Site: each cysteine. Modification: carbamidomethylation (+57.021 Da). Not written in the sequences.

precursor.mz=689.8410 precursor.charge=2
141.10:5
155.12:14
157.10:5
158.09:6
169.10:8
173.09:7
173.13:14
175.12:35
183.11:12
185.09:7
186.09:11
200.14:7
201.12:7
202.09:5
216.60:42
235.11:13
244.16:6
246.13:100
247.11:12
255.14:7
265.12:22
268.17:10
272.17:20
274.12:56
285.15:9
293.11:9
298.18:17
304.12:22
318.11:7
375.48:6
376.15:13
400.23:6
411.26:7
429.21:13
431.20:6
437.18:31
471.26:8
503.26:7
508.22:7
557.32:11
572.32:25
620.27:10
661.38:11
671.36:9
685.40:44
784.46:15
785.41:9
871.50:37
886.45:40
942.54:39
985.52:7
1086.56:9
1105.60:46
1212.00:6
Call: EYTVTNNPWVR
Confidence in the match: 0.99
Could also be: none in contention
PTMs: none; Molecular formula: C62H91N17O19; Calculated mass: 1377.6677 Da; Precursor error: -0.2 ppm; Matched intensity: 19%; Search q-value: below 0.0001; Protein match: NBAS subunit of NRZ tethering complex (NBAS, A0A3Q1MF39); Species: Bos taurus; Neutral mass: 1377.667 Da
Fragment assignments: y1-NH3 158.09 | y1 175.12 | a2 265.12 | b2 293.11 | b3-H2O 376.15 | y4 557.32 | y5 671.36 | y6 785.41 | y7 886.45 | y8 985.52 | y9 1086.56
Probably mixed in: CLYASVLTAQPR, 2+, precursor 689.86. Ions: y2 272.17 | b2 274.12 | b3 437.18 | y4 471.26 | y5 572.32 | y6 685.40 | y8 871.50 | y9 942.54 | y10 1105.60

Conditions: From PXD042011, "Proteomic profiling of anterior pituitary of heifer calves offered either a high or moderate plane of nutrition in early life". Sample: Bos taurus. Experimental condition: material: anterior pituitary; time: 21 weeks of age. Digestion: trypsin. Data were collected with HCD fragmentation on Q Exactive HF.